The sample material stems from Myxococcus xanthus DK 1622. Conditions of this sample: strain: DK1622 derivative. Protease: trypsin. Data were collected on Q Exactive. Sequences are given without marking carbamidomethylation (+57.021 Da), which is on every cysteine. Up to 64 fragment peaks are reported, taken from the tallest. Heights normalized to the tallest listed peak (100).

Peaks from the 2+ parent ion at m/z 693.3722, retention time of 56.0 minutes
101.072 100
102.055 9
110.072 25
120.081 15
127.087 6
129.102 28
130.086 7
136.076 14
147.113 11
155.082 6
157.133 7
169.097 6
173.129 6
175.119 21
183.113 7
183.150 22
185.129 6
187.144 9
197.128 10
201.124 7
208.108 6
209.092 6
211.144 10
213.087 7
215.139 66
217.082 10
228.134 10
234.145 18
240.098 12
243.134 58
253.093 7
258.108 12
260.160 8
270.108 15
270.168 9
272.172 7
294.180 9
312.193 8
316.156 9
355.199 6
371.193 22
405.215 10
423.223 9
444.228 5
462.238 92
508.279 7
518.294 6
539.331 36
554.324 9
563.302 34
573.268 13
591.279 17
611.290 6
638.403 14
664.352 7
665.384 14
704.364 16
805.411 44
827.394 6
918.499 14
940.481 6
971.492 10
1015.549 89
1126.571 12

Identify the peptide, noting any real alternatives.
LEQPITLEPMSK (secure, 99%)

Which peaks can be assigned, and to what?
147.113: y1 +K, 234.145: y2 +S, 462.238: y4 +PM, 591.279: y5 +E, 704.364: y6 +L, 805.411: y7 +T, 918.499: y8 +I, 1015.549: y9 +P, 508.279: y9(2+), 243.134: b2 +LE, 371.193: b3 +Q, 129.102: y1-18, 130.086: y1-17, 444.228: y4-18, 573.268: y5-18, 563.302: y10-18(2+), 215.139: a2, 183.150: int(PI-28), 211.144: int(PI), 240.098: int(EQ-18), 258.108: int(EQ), 294.180: int(PIT-18), 312.193: int(PIT), 101.072: Q immonium, 102.055: E immonium

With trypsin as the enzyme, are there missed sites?
Zero.